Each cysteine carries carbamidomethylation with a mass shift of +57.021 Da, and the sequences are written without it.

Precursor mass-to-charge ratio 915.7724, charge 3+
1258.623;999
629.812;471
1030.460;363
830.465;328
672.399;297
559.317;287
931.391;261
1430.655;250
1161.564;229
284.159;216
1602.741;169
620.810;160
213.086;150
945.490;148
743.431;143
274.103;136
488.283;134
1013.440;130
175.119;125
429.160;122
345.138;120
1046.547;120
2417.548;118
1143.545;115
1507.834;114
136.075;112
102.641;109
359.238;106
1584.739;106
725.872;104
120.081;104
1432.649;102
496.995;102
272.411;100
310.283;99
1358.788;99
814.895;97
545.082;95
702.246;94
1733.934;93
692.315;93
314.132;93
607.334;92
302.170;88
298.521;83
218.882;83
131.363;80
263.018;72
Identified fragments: 175.12 (y1), 213.09 (internal-DP), 274.10 (internal-TGD), 284.16 (b3-H2O), 302.17 (b3), 314.13 (internal-PDT), 345.14 (internal-ATGD), 359.24 (y3), 429.16 (internal-DPDT), 488.28 (y4), 559.32 (y5), 620.81 (y12-H2O^2+), 629.81 (y12^2+), 672.40 (y6), 743.43 (y7), 830.47 (y8), 931.39 (b9), 945.49 (y9), 1013.44 (b10-NH3), 1030.46 (b10), 1046.55 (y10), 1143.55 (b11), 1161.56 (y11), 1258.62 (y12), 1430.66 (y14), 1584.74 (b16), 1602.74 (y16)
Plausible peptides:
  TSLVDEDGNVIATGDPDTDSAIAEAIR (99%)
PTMs: none; Formula: C113H185N31O48; Error: -1.3 ppm; Explained intensity: 74%; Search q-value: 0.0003; Measured neutral mass: 2744.295 Da

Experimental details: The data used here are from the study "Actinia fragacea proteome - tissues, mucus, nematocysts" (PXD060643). Organism: Actinia fragacea. Experimental condition: extract: SDT buffer protein extract, trypsin digest. For digestion, trypsin was used. The instrument used was Q Exactive HF.